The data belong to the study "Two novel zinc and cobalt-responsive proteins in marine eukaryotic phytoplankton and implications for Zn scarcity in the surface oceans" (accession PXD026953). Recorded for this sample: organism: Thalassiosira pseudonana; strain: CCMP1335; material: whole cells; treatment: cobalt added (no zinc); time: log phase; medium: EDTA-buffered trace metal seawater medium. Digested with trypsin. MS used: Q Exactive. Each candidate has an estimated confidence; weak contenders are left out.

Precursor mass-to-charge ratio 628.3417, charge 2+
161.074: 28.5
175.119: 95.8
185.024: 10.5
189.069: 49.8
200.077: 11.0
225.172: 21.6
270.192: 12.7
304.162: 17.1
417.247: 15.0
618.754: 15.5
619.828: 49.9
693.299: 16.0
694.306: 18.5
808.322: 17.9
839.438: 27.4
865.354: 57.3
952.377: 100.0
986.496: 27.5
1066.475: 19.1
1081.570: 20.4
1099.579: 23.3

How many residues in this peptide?
The peptide has 10 residues.

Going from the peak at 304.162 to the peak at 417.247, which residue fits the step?
The gap comes to 113.085. The residue that fits is leucine or isoleucine (L/I), residue mass 113.084.

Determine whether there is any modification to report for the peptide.
No modifications to list.

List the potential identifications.
RLPTQNEIER
Match probability: 99%

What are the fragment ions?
{"175.119": "y1 +R", "304.162": "y2 +E", "417.247": "y3 +I", "986.496": "y8", "1099.579": "y9 +L", "270.192": "b2 +RL", "839.438": "b7", "1081.570": "b9 +IE", "619.828": "parent-NH3++"}

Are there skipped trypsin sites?
1: after R1.

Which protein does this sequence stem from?
Geranylgeranyl diphosphate reductase, chloroplastic (THAPSDRAFT_10234, B8CDB3, Thalassiosira pseudonana), residues 319 to 328.

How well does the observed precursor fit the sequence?
The mass error is +0.6 ppm, as the calculated m/z is 628.3413.

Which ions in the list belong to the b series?
b2, b7 and b9.